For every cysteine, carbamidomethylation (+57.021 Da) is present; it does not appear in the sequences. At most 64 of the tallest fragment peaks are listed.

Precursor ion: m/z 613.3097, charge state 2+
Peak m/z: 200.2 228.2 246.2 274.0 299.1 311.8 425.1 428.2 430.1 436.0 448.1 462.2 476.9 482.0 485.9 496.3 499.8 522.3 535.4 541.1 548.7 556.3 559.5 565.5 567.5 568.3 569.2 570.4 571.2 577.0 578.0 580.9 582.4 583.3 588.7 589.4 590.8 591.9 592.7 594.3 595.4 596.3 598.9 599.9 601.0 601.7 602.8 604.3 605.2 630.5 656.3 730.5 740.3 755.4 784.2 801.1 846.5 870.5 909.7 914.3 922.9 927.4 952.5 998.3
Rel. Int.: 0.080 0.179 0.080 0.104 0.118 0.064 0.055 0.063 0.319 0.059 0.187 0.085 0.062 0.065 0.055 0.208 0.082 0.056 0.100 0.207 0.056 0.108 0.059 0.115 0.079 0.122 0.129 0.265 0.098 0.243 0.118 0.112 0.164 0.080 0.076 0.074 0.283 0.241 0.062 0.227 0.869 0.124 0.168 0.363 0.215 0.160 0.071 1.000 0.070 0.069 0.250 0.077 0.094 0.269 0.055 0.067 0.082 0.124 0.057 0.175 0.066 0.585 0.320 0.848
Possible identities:
- NLAGDVCAIMR(+6.02), probability 99%
Modified residues: a heavy SILAC label on R11
Molecular formula: C43[13C]6H86N16O16S2
Precursor error: -0.2 ppm
Cleavages seen: 8 of 10
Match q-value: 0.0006
Neutral mass: 1224.605 Da
What each peak is: 425.1 [y3]; 496.3 [y4]; 656.3 [y5]; 755.4 [y6]; 870.5 [y7]; 927.4 [y8]; 998.3 [y9]; 499.8 [y9 2+]; 556.3 [y10 2+]; 228.2 [b2]; 299.1 [b3]; 570.4 [b6]; 730.5 [b7]; 200.2 [a2]; 604.3 [parent-H2O 2+]; 571.2 [b6 iso1]

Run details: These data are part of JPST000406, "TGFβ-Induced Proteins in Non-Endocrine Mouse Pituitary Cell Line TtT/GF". Taxon: Mus musculus. Experimental condition: strain: TtT/GF; material: cultured cells; silac mix: vehicle (light) and TGFβ (heavy); fraction: fraction 7. Peptides were produced with trypsin as the protease. Instrument: LTQ Orbitrap. Fragments were measured at unit resolution, so match them within 0.5 m/z.